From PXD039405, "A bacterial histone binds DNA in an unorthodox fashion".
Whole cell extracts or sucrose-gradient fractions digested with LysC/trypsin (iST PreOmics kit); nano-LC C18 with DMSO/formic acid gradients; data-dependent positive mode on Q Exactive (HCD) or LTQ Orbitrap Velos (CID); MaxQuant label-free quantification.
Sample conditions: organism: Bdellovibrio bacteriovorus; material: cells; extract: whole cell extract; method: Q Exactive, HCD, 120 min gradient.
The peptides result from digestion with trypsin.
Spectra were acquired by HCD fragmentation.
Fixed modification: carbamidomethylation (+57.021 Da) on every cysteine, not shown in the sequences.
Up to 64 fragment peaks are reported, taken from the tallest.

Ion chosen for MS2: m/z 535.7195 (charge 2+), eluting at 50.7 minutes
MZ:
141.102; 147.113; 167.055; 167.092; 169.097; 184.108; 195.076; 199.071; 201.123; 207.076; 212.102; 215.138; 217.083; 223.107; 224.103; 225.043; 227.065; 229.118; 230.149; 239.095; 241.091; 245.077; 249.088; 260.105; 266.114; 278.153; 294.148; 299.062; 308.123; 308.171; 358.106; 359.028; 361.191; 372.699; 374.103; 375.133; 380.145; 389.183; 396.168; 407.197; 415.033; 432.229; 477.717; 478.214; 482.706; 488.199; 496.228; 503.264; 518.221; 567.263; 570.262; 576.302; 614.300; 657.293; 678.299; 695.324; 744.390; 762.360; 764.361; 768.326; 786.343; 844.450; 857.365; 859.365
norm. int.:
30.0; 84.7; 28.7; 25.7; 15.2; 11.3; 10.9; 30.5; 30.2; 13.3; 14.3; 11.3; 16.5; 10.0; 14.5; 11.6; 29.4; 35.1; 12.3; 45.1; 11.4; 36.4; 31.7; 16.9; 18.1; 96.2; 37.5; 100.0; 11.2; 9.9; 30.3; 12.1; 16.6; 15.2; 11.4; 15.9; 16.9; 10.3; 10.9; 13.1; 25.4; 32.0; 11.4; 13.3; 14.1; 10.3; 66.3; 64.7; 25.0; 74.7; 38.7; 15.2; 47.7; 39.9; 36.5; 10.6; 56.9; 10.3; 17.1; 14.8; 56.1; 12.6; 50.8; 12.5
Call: EDMQAAM(ox)MK (possible); or EDMQAAMM(ox)K (possible)
Neutral mass: 1069.424 Da
Fragment matches (first sequence):
* 278.153 = y2
* 147.113 = y1
* 567.263 = y5
* 496.228 = y4
* 503.264 = y5-64
* 678.299 = y6-17
* 245.077 = b2
* 432.229 = y4-64
* 358.106 = b3-18
* 227.065 = b2-18
* 361.191 = y3-64
* 217.083 = a2
* 375.133 = DMQ internal
* 478.214 = y4-18
* 695.324 = y6
* 762.360 = y7-64